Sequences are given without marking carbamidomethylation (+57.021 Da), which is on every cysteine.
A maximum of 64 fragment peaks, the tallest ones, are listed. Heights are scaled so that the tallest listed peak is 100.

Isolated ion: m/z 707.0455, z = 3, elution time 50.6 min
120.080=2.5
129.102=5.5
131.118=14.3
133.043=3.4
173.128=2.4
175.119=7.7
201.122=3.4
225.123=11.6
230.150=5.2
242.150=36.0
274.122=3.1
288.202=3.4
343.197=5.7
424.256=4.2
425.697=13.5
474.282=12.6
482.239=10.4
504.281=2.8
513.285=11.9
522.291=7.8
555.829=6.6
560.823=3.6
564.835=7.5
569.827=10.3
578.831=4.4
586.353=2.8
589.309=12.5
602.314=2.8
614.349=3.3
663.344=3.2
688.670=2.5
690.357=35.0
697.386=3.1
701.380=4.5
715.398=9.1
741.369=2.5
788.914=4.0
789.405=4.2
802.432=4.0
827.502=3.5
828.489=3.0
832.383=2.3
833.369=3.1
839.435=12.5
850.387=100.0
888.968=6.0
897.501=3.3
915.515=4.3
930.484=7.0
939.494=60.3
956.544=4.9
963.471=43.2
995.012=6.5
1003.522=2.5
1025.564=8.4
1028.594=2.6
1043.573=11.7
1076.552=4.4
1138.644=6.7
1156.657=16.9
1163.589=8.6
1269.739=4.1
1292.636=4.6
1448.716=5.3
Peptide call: LQTVTKGVESLICTDWIR
Probability correct: 99%
Other possibilities: none
Modified residues: only the fixed ones | Molecular formula: C93H155N25O29S | Theoretical neutral mass: 2118.1143 Da | Error: +0.2 ppm
Annotation: [(850.387, "y6"), (939.494, "y16++"), (963.471, "y7"), (242.150, "b2"), (690.357, "y5"), (1156.657, "b11"), (425.697, "y6++"), (474.282, "y3"), (839.435, "y14++"), (589.309, "y4"), (513.285, "b10-H2O++"), (1043.573, "b10"), (225.123, "b2-NH3"), (482.239, "y7++"), (569.827, "b11-H2O++"), (1163.589, "y9"), (1025.564, "b10-H2O"), (522.291, "b10++"), (175.119, "y1"), (930.484, "y16-H2O++"), (1138.644, "b11-H2O"), (995.012, "y17-NH3++"), (888.968, "y15++"), (343.197, "b3"), (1448.716, "y12"), (230.150, "internal TK"), (956.544, "b9"), (1292.636, "y10"), (578.831, "b11++"), (1076.552, "y8"), (424.256, "b4-H2O"), (1269.739, "b12"), (788.914, "y13++"), (827.502, "b8"), (133.043, "C(cam) immonium"), (201.122, "internal TV"), (288.202, "y2"), (274.122, "internal IC"), (1003.522, "y17++"), (173.128, "internal TV-CO"), (832.383, "y6-H2O")]

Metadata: The experiment used HCD for fragmentation. The sample consists of synthetic peptides.